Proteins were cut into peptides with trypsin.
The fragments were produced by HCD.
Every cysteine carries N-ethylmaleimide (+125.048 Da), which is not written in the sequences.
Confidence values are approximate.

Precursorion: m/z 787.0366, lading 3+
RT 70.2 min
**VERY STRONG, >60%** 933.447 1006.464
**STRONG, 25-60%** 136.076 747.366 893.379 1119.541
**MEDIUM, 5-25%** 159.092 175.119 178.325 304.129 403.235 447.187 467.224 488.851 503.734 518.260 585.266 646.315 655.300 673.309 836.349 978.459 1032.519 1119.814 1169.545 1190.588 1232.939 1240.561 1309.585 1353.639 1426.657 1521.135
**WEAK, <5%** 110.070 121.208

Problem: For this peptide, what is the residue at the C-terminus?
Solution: Arginine (R).

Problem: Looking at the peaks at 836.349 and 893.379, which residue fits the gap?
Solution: The gap amounts to 57.030; the matching residue is glycine (G) at residue mass 57.021.

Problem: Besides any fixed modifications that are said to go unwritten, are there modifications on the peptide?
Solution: No, there is none to report.

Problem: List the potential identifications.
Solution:
1) RANDSEYGLYASVWTQDIDR: 99%

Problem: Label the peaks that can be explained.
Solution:
  136.08 immonium Y
  159.09 immonium W
  175.12 y1+
  403.24 y3+
  447.19 b8++
  467.22 y7++
  503.73 b9++
  518.26 y4+
  585.27 b10++
  646.32 y5+
  655.30 b12-H2O++
  673.31 y17+++
  747.37 y6+
  836.35 b7+
  893.38 b8+
  933.45 y7+
  1006.46 b9+
  1032.52 y8+
  1119.54 y9+
  1169.55 b10+
  1190.59 y10+
  1240.56 b11+
  1309.59 b12-H2O+
  1353.64 y11+
  1426.66 b13+